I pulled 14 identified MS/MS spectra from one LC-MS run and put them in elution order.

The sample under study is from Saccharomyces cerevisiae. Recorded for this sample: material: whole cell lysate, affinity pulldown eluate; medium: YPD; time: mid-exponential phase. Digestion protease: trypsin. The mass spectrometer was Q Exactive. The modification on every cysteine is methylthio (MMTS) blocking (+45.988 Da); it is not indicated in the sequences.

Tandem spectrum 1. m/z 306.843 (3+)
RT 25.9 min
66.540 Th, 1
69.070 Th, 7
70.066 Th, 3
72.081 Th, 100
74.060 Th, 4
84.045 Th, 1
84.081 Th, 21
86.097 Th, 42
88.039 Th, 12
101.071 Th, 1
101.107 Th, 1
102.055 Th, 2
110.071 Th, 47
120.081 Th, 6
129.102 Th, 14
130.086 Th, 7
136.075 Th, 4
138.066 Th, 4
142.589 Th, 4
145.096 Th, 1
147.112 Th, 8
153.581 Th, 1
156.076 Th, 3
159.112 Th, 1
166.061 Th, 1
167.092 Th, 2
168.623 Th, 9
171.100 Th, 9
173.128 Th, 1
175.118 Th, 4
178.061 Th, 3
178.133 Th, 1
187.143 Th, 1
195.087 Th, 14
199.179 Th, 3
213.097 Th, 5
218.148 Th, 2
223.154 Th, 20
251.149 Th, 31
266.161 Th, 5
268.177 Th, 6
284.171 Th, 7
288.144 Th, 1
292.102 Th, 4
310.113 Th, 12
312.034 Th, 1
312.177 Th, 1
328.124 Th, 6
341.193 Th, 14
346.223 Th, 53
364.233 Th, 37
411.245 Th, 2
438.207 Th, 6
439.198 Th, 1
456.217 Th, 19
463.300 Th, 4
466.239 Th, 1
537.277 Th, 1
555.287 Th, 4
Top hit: HIIVDGHK - high, 99%
Modifications: none
Chemical formula: C41H67N13O11
Theoretical neutral mass: 917.5083 Da
Explained intensity: 85%
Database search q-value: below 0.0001
Observed mass: 917.507 Da
Ion assignments: V immonium 72.081; b3-18 346.223; H immonium 110.071; L/I immonium 86.097; b3 364.233; b2 251.149; K-17 immonium 84.081; a2 223.154; y4 456.217; y1-18 129.102; internal GH 195.087; y3 341.193; internal DGH 310.113; D immonium 88.039; y3^2 171.100; y1 147.112; y2 284.171; y1-17 130.086; y4-18 438.207; y2-18 266.161; y2^2 142.589; y1^2 74.060; y5 555.287; b4 463.300; internal GH-28 167.092; y5-18 537.277; K immonium 101.107; y4-17 439.198

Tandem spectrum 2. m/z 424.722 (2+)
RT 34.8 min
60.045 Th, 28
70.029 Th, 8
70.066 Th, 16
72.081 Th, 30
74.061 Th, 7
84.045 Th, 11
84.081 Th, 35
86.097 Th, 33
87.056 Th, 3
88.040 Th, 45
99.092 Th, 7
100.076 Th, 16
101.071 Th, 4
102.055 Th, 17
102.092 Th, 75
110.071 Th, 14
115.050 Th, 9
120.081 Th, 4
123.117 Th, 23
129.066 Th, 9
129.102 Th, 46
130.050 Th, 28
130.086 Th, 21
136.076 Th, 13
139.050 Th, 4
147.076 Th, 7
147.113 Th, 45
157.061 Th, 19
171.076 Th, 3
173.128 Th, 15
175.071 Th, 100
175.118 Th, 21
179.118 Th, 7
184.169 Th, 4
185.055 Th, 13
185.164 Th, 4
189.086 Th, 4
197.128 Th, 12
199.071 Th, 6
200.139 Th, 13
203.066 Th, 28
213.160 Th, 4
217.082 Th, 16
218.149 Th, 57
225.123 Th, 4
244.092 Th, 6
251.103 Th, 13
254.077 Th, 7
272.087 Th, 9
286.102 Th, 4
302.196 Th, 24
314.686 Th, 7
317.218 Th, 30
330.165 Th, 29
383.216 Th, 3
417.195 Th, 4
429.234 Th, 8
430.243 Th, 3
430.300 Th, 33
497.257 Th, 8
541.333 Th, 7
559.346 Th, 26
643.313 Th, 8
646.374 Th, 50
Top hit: DSSELVAK - high, 99%
Modifications: none
Chemical formula: C35H61N9O15
Theoretical neutral mass: 847.4287 Da
Explained intensity: 65%
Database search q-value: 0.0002
Observed mass: 847.429 Da
Ion assignments: a2 175.071; y2 218.149; y6 646.374; y1-18 129.102; y1 147.113; a1 88.040; K-17 immonium 84.081; L/I immonium 86.097; y4 430.300; V immonium 72.081; y3 317.218; internal SEL 330.165; b2 203.066; S immonium 60.045; y5 559.346; y1-17 130.086; E immonium 102.055; internal SE 217.082; b2-18 185.055; y2-18 200.139; E-18 immonium 84.045; b3-18 272.087; internal SELV 429.234; y5-18 541.333; y6-18^2 314.686; internal SE-18 199.071; internal SSEL 417.195; internal LV-28 185.164; internal LV 213.160; internal SE-28 189.086

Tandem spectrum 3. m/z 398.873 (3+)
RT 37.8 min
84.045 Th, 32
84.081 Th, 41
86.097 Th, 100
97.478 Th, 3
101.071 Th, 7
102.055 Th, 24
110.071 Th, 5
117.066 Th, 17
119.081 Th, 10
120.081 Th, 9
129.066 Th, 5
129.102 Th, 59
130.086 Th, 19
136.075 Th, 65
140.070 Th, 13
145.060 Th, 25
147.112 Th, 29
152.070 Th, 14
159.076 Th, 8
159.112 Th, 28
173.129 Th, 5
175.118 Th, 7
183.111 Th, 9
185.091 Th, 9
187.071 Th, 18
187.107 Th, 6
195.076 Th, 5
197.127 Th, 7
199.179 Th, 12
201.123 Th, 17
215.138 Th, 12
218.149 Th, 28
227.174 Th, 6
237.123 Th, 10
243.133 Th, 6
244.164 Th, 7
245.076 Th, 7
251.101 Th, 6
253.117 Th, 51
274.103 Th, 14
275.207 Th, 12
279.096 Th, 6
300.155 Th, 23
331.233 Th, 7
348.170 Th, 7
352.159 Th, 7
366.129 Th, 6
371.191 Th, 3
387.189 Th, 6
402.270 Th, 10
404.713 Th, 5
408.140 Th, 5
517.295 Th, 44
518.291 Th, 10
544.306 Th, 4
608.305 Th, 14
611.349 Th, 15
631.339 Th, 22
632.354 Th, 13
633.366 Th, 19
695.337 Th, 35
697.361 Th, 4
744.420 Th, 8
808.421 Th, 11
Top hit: SGELLSGEM(+15.99)KK - high, 99%
Modifications: oxidation on M9
Chemical formula: C49H87N13O19S
Theoretical neutral mass: 1193.5962 Da
Explained intensity: 48%
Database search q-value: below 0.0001
Observed mass: 1193.597 Da
Ion assignments: L/I immonium 86.097; y1-18 129.102; K-17 immonium 84.081; y6 695.337; E-18 immonium 84.045; y1 147.112; b2 145.060; E immonium 102.055; internal GEL 300.155; y6-64 631.339; y1-17 130.086; a2 117.066; y5 608.305; b3 274.103; y2 275.207; y7 808.421; y7-64 744.420; y6^2 348.170; b4 387.189; y7^2 404.713; y5-64 544.306

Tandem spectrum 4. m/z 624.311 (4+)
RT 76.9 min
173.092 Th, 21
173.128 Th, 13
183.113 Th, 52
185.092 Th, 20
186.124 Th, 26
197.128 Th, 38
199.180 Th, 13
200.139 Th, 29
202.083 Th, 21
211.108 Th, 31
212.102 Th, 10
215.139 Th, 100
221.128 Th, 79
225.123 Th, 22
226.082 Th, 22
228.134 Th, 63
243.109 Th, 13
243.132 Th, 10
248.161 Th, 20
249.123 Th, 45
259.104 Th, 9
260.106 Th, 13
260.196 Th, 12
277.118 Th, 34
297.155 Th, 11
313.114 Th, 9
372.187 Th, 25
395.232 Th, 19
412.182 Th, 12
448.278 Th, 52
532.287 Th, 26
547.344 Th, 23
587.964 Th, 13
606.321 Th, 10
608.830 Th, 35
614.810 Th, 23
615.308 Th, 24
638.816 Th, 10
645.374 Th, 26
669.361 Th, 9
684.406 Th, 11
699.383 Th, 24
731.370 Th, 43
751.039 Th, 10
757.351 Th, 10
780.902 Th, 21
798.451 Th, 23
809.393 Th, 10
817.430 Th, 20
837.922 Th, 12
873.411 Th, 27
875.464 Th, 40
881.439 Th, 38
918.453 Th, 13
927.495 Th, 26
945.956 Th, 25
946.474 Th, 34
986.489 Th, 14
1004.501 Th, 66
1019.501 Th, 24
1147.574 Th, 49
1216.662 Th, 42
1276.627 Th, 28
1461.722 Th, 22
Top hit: LNQTFESNVGKEGYENHVSTLK - high, 99%
Modifications: none
Chemical formula: C108H168N30O38
Theoretical neutral mass: 2493.2136 Da
Explained intensity: 35%
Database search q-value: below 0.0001
Observed mass: 2493.215 Da
Ion assignments: b2 228.134; y4 448.278; y10 1147.574; y13^2 731.370; y16^2 881.439; b2-17 211.108; a2 200.139; y11 1276.627; y8 927.495; y17^2 945.956; internal GKEG 372.187; y18^2 1019.501; y7 798.451; y5 547.344; y13 1461.722; y14^2 780.902; y16^3 587.964; y15^2 837.922; y2 260.196; y6 684.406; y11^2 638.816

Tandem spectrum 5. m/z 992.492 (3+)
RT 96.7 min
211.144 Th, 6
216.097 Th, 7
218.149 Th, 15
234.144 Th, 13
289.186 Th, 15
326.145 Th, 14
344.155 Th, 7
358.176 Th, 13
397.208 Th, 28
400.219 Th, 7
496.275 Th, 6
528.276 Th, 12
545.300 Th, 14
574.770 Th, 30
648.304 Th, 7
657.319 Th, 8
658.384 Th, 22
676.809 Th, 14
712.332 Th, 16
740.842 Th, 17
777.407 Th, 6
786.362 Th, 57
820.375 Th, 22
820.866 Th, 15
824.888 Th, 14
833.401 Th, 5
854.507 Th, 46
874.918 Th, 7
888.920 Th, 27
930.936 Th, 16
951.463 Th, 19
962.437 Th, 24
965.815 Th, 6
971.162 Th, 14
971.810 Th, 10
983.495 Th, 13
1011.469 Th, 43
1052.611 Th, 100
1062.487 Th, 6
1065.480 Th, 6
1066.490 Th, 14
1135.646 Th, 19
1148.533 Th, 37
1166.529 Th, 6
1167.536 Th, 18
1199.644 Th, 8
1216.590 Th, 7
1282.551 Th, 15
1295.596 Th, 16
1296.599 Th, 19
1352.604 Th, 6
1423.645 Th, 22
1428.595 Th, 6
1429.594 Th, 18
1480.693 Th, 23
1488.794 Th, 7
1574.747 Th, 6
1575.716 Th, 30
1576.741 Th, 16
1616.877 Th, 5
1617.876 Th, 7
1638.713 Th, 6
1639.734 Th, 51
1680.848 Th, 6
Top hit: (+42.01)-SLEREEPQHFGAGPAQM(+15.99)PTPVLQQAAK - high, 99%
Modifications: acetylation on the N-terminus and oxidation on M17
Chemical formula: C129H203N37O42S
Theoretical neutral mass: 2974.4607 Da
Explained intensity: 61%
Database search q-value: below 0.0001
Observed mass: 2974.454 Da
Ion assignments: y10 1052.611; b6 786.362; y8 854.507; b8 1011.469; b9 1148.533; b9^2 574.770; b16^2 888.920; b17^2 962.437; b13 1480.693; b12 1423.645; y6 658.384; y11-64 1135.646; b10 isotope 1296.599; b13^2 740.842; b12^2 712.332; b10 1295.596; y3 289.186; y2 218.149; b15^2 824.888; b11^2 676.809; y5 545.300; p-64^3 971.162; b4 528.276; y11 1199.644; b5 657.319; b10^2 648.304; y17-64 isotope 1617.876; y4-17 400.219; y17 1680.848; b11 1352.604; y17-64 1616.877

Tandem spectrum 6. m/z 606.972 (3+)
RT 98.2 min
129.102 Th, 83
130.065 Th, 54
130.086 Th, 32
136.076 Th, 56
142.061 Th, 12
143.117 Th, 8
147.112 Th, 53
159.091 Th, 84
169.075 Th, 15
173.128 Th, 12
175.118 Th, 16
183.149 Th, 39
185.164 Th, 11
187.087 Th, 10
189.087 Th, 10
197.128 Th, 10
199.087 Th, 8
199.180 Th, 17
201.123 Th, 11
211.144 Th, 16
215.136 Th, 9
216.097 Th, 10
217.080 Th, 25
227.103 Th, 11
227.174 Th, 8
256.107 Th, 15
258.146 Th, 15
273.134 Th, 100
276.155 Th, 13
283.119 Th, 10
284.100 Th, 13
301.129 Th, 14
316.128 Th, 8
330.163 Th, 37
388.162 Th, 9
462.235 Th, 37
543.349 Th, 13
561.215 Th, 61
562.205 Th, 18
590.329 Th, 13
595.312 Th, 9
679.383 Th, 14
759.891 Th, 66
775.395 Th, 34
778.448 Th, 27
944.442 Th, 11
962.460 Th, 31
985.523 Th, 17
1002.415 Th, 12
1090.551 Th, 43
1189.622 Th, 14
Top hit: NWSELVKENEKWEK - high, 99%
Modifications: none
Chemical formula: C82H123N21O26
Theoretical neutral mass: 1817.8948 Da
Explained intensity: 57%
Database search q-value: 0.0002
Observed mass: 1817.894 Da
Ion assignments: a2 273.134; W immonium 159.091; y1-18 129.102; y12^2 759.891; y1 147.112; y8 1090.551; y3 462.235; internal SEL 330.163; y1-17 130.086; y7 962.460; internal SE 217.080; y2-18 258.146; y9 1189.622; b2 301.129; y2 276.155; y4 590.329; b2-17 284.100; y7-18 944.442; internal SE-28 189.087; b2-18 283.119; b3 388.162; y9^2 595.312; internal WE 316.128

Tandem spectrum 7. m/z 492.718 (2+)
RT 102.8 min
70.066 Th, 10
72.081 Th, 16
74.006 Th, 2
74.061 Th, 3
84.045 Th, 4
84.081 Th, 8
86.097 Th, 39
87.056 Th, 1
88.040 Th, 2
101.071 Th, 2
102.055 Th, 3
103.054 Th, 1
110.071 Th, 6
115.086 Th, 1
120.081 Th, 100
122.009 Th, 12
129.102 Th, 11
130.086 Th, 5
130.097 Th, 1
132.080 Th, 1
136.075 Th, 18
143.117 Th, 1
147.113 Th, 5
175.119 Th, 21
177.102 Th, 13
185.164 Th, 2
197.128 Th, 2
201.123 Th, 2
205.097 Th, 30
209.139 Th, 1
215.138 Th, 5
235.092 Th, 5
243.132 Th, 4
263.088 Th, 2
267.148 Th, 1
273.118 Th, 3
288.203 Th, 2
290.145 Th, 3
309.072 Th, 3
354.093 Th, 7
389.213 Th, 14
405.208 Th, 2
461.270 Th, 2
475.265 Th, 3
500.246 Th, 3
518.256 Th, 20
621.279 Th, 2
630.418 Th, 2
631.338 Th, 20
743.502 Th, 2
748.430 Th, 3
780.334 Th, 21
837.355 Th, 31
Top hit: FGCLEVDR - high, 99%
Modifications: only the fixed ones
Chemical formula: C41H65N11O13S2
Theoretical neutral mass: 983.4205 Da
Explained intensity: 76%
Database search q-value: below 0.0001
Observed mass: 983.421 Da
Ion assignments: F immonium 120.081; L/I immonium 86.097; y7 837.355; b2 205.097; y6 780.334; y1 175.119; y4 518.256; y5 631.338; V immonium 72.081; y3 389.213; a2 177.102; b3 354.093; internal CL-28 235.092; internal LE-28 215.138; E-18 immonium 84.045; internal LE 243.132; y2-17 273.118; y2 290.145; y4-18 500.246; E immonium 102.055; D immonium 88.040; internal CL 263.088

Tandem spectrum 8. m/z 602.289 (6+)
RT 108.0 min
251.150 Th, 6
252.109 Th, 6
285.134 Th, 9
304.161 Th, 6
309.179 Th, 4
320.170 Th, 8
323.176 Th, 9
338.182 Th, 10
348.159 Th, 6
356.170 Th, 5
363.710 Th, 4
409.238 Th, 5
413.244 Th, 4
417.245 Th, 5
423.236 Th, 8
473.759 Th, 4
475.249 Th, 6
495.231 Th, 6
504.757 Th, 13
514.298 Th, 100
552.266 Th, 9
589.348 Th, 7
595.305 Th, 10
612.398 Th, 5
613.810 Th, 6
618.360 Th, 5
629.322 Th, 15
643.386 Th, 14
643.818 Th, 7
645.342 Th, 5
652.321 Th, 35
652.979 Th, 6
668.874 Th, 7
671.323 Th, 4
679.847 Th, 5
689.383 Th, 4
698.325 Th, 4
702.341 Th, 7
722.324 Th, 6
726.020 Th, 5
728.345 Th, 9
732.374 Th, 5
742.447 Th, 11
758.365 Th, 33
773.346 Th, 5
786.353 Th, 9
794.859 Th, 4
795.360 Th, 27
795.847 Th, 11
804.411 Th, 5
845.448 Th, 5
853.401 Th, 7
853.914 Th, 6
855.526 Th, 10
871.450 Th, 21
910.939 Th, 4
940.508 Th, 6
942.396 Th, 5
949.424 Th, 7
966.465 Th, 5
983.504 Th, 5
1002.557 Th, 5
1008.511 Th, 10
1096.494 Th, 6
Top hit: SLHKEHLTEGGNMAFHNHLNDFAHIEDPLER - high, 99%
Modifications: none
Chemical formula: C157H234N48O49S
Theoretical neutral mass: 3607.7015 Da
Explained intensity: 55%
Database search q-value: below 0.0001
Observed mass: 3607.690 Da
Ion assignments: y4 514.298; b12^2 652.321; y6 758.365; y7 871.450; y5 629.322; y8^2 504.757; b11^2 595.305; y8 1008.511; b3 338.182; y12^2 728.345; internal FH 285.134; b3-18 320.170; b7^2 423.236; internal HN 252.109; internal LH 251.150; y16^3 652.979; y10^2 613.810; y2 304.161; internal AFH 356.170; b6 732.374; y3 417.245; b8^2 473.759; y11^2 671.323

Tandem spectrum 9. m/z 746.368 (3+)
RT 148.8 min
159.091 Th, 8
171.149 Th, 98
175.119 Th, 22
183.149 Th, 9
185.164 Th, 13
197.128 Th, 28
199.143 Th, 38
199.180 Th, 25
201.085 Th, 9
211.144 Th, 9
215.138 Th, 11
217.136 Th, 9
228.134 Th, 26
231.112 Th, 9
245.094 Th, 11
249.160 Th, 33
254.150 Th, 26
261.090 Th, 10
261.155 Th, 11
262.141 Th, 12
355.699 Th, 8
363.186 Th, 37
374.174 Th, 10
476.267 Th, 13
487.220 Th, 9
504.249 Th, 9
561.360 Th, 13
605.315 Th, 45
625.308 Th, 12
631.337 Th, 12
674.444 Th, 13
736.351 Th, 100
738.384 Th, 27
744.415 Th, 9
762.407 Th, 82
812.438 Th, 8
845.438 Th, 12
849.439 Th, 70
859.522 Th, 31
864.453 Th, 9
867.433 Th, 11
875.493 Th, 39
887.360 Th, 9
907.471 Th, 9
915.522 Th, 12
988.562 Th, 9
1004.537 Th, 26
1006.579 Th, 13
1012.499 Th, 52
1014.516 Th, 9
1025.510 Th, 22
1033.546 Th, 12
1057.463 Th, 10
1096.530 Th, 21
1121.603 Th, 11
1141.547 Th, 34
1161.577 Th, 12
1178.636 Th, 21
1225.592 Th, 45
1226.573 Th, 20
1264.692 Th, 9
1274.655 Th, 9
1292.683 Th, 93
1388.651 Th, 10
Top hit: ILNHM(+15.99)IETGAEYIMELTDK - high, 99%
Modifications: oxidation on M5
Chemical formula: C97H157N23O33S2
Theoretical neutral mass: 2236.0756 Da
Explained intensity: 38%
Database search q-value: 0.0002
Observed mass: 2236.082 Da
Ion assignments: y6 736.351; y7 849.439; y8 1012.499; y5 605.315; b11 1225.592; y3 363.186; y9 1141.547; b6 738.384; a2 199.180; b9 1025.510; b10 1096.530; y4 476.267; b5 625.308; y2 262.141; b7 867.433; internal IME 374.174; b12 1388.651; b9-18^2 504.249

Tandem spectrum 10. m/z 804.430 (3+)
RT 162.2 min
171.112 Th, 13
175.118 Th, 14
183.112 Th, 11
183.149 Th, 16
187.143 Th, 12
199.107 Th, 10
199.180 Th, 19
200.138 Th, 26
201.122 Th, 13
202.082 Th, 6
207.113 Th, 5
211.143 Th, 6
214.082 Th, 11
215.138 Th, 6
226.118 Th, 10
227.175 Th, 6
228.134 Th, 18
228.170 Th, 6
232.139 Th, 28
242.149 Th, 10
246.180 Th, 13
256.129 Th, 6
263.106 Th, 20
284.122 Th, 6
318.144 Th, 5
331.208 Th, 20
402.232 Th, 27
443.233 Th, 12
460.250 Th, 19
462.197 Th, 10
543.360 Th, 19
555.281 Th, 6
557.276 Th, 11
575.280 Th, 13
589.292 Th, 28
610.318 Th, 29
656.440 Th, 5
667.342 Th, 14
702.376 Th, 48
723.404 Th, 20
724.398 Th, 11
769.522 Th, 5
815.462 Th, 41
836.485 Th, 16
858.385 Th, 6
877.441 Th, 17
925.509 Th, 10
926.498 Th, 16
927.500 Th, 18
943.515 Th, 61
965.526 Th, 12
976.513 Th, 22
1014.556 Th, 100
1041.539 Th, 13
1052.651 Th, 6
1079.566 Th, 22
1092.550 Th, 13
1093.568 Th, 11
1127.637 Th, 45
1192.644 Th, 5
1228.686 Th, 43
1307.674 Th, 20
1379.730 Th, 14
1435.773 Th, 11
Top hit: KVSNYDGLVKDINEILSNYVK - high, 99%
Modifications: none
Chemical formula: C108H175N27O35
Theoretical neutral mass: 2410.2744 Da
Explained intensity: 24%
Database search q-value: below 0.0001
Observed mass: 2410.268 Da
Ion assignments: y14-18^2 815.462; y5 610.318; y9 1079.566; b9 976.513; y11 1307.674; y6 723.404; b8 877.441; y7 836.485; y2 246.180; y19^2 1092.550; b5-17 575.280; y8 965.526; y12 1435.773; b2 228.170; b2-17 211.143; y10 1192.644

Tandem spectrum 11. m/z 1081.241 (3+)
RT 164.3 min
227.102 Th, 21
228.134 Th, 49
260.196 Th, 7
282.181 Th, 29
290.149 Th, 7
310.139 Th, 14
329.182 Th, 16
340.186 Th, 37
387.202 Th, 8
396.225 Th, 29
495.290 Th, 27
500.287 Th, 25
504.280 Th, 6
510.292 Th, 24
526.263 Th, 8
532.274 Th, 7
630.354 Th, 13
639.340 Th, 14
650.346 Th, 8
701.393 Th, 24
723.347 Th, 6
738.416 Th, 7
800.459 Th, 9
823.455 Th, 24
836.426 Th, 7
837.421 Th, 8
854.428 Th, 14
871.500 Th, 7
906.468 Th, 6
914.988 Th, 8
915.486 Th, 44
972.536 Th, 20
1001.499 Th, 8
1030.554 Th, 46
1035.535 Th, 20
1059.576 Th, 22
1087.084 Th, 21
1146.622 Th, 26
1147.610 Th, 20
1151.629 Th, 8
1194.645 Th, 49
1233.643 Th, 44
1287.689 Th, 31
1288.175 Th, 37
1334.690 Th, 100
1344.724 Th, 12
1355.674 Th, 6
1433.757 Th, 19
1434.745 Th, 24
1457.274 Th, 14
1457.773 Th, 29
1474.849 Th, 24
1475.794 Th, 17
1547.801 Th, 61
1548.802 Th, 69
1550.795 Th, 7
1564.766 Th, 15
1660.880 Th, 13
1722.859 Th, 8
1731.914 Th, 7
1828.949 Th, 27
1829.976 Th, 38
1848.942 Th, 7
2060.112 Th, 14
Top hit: INTPELWSQIGTAQLDGLRIPDAIESYIK - fairly high, 90%
Modifications: none
Chemical formula: C146H233N37O46
Theoretical neutral mass: 3240.7030 Da
Explained intensity: 32%
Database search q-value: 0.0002
Observed mass: 3240.701 Da
Ion assignments: b2 228.134; y22^2 1194.645; y19^2 1030.554; internal PEL 340.186; y23^2 1287.689; y26^2 isotope 1457.773; y7 823.455; y4 510.292; y20^2 1087.084; y9 1035.535; b3 329.182; y26^2 1457.274; y5 639.340; y19 2060.112; b6-18 650.346; internal PELW 526.263; internal LWS 387.202; b7-17 837.421; b7-18 836.426; y2 260.196

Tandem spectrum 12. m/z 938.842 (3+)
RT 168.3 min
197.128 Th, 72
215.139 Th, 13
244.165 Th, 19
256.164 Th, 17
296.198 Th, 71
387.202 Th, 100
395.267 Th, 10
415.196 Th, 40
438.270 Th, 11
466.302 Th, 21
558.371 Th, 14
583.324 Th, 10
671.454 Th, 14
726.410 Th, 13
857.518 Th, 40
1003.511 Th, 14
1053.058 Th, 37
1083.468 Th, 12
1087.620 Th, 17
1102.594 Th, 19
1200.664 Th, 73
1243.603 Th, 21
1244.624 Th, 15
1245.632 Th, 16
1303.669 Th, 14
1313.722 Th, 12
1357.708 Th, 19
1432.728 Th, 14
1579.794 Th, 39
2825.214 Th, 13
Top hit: (-17.03)-QFGVPVVVAINKFETDTEGEIAAIRK - fairly high, 90%
Modifications: cyclisation to pyroglutamate on the N-terminus
Chemical formula: C128H204N32O39
Theoretical neutral mass: 2813.4963 Da
Explained intensity: 78%
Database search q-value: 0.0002
Observed mass: 2813.504 Da
Ion assignments: a4 387.202; y22^2 1200.664; internal VP 197.128; internal VPV 296.198; b4 415.196; y8 857.518; y14 1579.794; y19^2 1053.058; internal PVVVA 466.302; y20^2 1102.594; y10 1087.620; internal IAA 256.164; y12 1303.669; y13 1432.728; y5 558.371; y6 671.454; y18^2 1003.511; internal VPVV 395.267

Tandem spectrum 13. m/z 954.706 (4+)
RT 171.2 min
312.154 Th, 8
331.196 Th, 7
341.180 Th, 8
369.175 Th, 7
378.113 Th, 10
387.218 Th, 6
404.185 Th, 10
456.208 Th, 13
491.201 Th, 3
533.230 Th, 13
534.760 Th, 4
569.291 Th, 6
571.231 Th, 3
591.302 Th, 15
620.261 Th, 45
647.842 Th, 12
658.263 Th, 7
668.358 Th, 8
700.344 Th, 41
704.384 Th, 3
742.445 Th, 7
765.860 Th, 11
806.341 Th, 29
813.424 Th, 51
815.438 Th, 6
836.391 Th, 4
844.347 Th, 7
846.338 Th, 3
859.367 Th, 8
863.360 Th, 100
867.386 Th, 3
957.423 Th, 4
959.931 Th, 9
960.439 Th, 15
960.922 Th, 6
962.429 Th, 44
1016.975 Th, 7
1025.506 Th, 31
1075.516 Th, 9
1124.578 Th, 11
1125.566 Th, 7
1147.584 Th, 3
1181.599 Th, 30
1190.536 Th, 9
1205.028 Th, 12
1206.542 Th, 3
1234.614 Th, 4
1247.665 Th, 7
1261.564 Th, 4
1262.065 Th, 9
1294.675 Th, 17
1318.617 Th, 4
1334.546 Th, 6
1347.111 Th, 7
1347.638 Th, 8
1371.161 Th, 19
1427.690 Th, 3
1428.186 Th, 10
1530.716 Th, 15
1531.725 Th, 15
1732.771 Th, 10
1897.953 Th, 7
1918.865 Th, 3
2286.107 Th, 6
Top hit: VMRPTDIPDVGLLCDLLWSDPDKDIVGWSENDR - high, 99%
Modifications: only the fixed ones
Chemical formula: C166H259N43O54S3
Theoretical neutral mass: 3814.8005 Da
Explained intensity: 86%
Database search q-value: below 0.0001
Observed mass: 3814.795 Da
Ion assignments: y7 863.360; b7 813.424; y5 620.261; y8 962.429; b6 700.344; b9 1025.506; b11 1181.599; y6 806.341; b24^2 1371.161; b12 1294.675; y16^2 isotope 960.439; y13 isotope 1531.725; b11^2 591.302; y13 1530.716; internal DPDK 456.208; y4 533.230; b12^2 647.842; y20^2 1205.028; y13^2 765.860; b10 1124.578; b25^2 isotope 1428.186; y3 404.185; internal LCD 378.113; y15 1732.771; y16^2 959.931; y10 1190.536; y21^2 isotope 1262.065; y9 1075.516; internal PDK 341.180; internal PDKDIV 668.358; internal PDV 312.154; b17 1897.953; internal PDVG 369.175; internal PDKDI 569.291; b20 2286.107; b3 387.218; b15^2 836.391; y21^2 1261.564; internal LLCD 491.201; b25^2 1427.690; y7-17 846.338; b13^2 704.384; y16 1918.865

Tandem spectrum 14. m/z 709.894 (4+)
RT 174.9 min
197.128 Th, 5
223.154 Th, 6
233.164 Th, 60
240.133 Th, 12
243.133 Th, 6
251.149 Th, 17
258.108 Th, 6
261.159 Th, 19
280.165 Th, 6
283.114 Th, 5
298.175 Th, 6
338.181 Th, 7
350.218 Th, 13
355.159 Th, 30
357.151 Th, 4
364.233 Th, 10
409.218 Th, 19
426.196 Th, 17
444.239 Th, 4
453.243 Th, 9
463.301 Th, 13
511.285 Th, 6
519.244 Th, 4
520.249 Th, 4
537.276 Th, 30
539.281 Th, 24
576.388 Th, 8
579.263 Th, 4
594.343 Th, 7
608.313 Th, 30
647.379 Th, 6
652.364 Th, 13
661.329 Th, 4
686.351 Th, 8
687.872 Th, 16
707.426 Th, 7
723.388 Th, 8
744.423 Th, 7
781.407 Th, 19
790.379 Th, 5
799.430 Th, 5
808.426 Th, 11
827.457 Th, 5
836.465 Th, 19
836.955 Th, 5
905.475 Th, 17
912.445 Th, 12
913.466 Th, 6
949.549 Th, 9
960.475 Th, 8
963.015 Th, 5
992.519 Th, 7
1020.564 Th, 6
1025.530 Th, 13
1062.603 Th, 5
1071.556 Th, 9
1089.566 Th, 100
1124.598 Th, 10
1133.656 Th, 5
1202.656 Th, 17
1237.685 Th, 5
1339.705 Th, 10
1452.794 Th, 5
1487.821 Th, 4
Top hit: FLPAADALLEMIVLHLPSPVTAQAYR - high, 99%
Modifications: none
Chemical formula: C132H210N32O35S
Theoretical neutral mass: 2835.5357 Da
Explained intensity: 70%
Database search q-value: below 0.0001
Observed mass: 2835.547 Da
Ion assignments: y10 1089.566; a2 233.164; y5 608.313; internal PAAD 355.159; y4 537.276; internal PAADAL 539.281; b2 261.159; y3 409.218; y11 1202.656; y8 905.475; internal LH 251.149; internal PAADA 426.196; internal IVLH 463.301; internal VLH 350.218; internal PAA 240.133; y7 808.426; y12 1339.705; internal LHL 364.233; y8^2 453.243; y10-18 1071.556; b7 686.351; y2 338.181; y9 992.519; internal LH-28 223.154; internal LPS 298.175; internal LPS-18 280.165; internal LE 243.133; internal AAD 258.108; y13 1452.794; b8 799.430; internal PV 197.128; y17^2 963.015; y4-17 520.249; y8-18^2 444.239